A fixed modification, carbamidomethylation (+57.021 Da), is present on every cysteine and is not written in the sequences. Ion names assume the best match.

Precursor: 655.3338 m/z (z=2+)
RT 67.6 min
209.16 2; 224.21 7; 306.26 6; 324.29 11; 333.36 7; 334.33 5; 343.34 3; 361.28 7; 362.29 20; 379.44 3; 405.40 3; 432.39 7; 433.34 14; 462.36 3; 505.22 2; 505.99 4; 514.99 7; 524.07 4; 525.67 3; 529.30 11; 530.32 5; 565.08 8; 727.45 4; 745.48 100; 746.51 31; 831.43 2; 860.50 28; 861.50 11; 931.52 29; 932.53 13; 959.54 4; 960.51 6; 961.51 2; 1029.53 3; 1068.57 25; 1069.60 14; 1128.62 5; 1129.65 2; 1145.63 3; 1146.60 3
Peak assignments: 333.36 [y3] | 462.36 [y4] | 745.48 [y6] | 860.50 [y7] | 931.52 [y8] | 1068.57 [y9] | 727.45 [y6-H2O] | 224.21 [b2-H2O] | 361.28 [b3-H2O] | 362.29 [b3-NH3] | 432.39 [b4-H2O] | 433.34 [b4-NH3] | 831.43 [b7-NH3] | 959.54 [b8-H2O] | 960.51 [b8-NH3] | 1145.63 [b10-H2O] | 746.51 [y6 iso1] | 861.50 [y7 iso1] | 932.53 [y8 iso1] | 961.51 [b8-NH3 iso1] | 1069.60 [y9 iso1]
Leading candidate: QLHADPWESVK - secure
Calculated mass: 1308.6463 Da; Share of listed intensity explained: 79%; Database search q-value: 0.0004; Protein match: Small ribosomal subunit protein bS1 (B9G79_13300, A0A1Z3NDI2); Protein positions: 267-277; Species: Bdellovibrio bacteriovorus; Neutral mass: 1308.653 Da

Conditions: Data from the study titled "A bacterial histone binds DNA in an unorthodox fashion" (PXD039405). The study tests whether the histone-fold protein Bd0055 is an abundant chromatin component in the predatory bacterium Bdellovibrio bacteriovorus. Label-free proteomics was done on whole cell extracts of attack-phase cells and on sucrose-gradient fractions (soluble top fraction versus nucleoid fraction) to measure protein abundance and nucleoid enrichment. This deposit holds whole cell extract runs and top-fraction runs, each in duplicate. The sample: organism: Bdellovibrio bacteriovorus; material: cells; extract: sucrose gradient top fraction (soluble cytosolic proteins); method: LTQ Orbitrap Velos, CID, 120 min stepped gradient. The proteins had been digested by trypsin. Frag. method: CID. Fragments were measured at unit resolution, so match them within 0.5 m/z.